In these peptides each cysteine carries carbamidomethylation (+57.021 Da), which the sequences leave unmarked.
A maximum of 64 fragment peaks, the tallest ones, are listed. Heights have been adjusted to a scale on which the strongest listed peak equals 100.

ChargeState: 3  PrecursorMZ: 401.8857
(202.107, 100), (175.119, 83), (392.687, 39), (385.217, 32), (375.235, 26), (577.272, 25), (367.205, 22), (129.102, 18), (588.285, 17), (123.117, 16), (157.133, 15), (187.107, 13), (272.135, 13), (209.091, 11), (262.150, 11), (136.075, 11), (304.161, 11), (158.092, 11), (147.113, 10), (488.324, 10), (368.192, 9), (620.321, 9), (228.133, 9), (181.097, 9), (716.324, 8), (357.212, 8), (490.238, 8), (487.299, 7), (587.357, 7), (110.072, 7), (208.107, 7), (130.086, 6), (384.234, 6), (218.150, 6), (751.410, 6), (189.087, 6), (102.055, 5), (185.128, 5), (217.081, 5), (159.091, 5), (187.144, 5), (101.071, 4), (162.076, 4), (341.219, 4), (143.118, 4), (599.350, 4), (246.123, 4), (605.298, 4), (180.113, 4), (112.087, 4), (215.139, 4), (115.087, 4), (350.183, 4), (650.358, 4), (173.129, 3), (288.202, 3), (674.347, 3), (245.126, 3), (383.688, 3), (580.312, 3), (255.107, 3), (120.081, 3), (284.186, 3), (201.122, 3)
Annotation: 175.119 y(1) | 262.150 y(2) | 375.235 y(3) | 488.324 y(4) | 588.285 b(5) | 716.324 b(6) | 158.092 y(1)-NH3 | 245.126 y(2)-NH3 | 599.350 y(5)-NH3 | 101.071 imm Q | 112.087 imm R-NH3
Proposed peptides:
* RQTSDQLLSR (99%)
Molecular formula: C48H86N18O18
Monoisotopic mass: 1202.6367 Da
Precursor error: -1.2 ppm
Explained intensity: 25%
Cleavages seen: 5 of 9
Protein match: Laminin subunit gamma-2 (Lamc2, Q61092)
Protein positions: 916-925
Species: Mus musculus
Order taken from the database: R1-D5

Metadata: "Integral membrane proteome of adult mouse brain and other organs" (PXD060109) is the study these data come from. Derived from Mus musculus. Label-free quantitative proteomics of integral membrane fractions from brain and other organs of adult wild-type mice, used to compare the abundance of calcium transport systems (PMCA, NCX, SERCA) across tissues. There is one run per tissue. Recorded for this sample: genotype: wild type; material: lung; extract: integral membrane fraction (carbonate-extracted); time: adult. The sample was digested using trypsin.